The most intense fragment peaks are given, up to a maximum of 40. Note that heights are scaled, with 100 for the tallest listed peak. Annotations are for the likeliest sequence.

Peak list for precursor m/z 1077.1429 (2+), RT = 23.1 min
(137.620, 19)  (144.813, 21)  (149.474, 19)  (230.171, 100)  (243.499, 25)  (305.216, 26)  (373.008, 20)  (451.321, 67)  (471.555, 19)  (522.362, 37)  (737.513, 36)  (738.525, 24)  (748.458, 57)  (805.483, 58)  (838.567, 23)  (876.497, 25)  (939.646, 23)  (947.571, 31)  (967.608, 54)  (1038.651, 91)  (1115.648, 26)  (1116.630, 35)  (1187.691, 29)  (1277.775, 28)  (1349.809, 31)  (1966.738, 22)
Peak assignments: 451.321: y1 +K[TMTpro], 522.362: y2 +A, 748.458: y4 +PE, 805.483: y5 +G, 876.497: y6 +A, 1115.648: y9 +PAA, 737.513: b1 +[TMTpro]-K[TMTpro], 838.567: b2 +T, 967.608: b3 +E, 1038.651: b4 +A, 1277.775: b7 +PAA, 305.216: tag ion
Leading candidate: [TMTpro]-K[TMTpro]TEAPAAAGPEAK[TMTpro]
Certainty: 0.99
Modifications: a TMTpro tag on the N-terminus, a TMTpro tag on K1 and a TMTpro tag on K13; Theoretical neutral mass: 2152.2674 Da; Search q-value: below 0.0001; Source protein: Brain acid soluble protein 1 (Basp1, Q91XV3); Location: 147-159; Neutral mass: 2152.271 Da; Order not shown by the fragments: P5-A7, P10-E11

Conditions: The biological source of the sample is Mus musculus. Sample conditions: material: medial prefrontal cortex. The digesting enzyme was trypsin. Instrument used: Orbitrap Fusion Lumos.